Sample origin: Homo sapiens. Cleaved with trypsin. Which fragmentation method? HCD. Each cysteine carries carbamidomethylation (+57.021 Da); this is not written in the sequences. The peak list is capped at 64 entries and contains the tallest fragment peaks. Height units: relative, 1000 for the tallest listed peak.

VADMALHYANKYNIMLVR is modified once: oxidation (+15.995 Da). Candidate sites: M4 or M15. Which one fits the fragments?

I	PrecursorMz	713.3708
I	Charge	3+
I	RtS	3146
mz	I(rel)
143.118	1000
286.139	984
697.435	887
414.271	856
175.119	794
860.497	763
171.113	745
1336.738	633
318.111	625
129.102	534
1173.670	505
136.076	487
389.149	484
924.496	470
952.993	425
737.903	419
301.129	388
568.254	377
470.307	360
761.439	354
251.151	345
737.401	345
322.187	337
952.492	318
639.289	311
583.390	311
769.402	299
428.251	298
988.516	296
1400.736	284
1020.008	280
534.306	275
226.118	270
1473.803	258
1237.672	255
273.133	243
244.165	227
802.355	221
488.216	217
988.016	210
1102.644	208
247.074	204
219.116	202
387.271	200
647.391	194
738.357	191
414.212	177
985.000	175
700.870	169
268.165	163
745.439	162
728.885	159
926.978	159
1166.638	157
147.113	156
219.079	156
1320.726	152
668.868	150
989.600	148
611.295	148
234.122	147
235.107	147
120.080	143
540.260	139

Judged by y6+ at 761.439, y12++ at 769.402 and y7+ at 924.496, the fit is to M15 and not to M4. The modification is assigned to M15: VADMALHYANKYNIM(ox)LVR.

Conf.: near certain, 99%
Assignments: 136.076 = imm(Y), 143.118 = a2+, 171.113 = b2+, 175.119 = y1+, 286.139 = b3+, 318.111 = int(ADM), 322.187 = int(ALH), 387.271 = y3+, 389.149 = int(ADMA), 414.212 = int(LHY), 470.307 = y4-CH4SO+, 488.216 = b5+, 534.306 = y4+, 583.390 = y5-CH4SO+, 647.391 = y5+, 668.868 = y11-CH4SO++, 697.435 = y6-CH4SO+, 700.870 = y11++, 737.401 = y12-CH4SO++, 737.903 = y12-CH4SO++ 13C, 738.357 = b7+, 761.439 = y6+, 769.402 = y12++, 860.497 = y7-CH4SO+, 924.496 = y7+, 926.978 = y15++, 988.016 = y17-CH4SO++, 988.516 = y17-CH4SO++ 13C, 1020.008 = y17++, 1166.638 = y9+, 1173.670 = y10-CH4SO+, 1237.672 = y10+, 1336.738 = y11-CH4SO+, 1400.736 = y11+, 1473.803 = y12-CH4SO+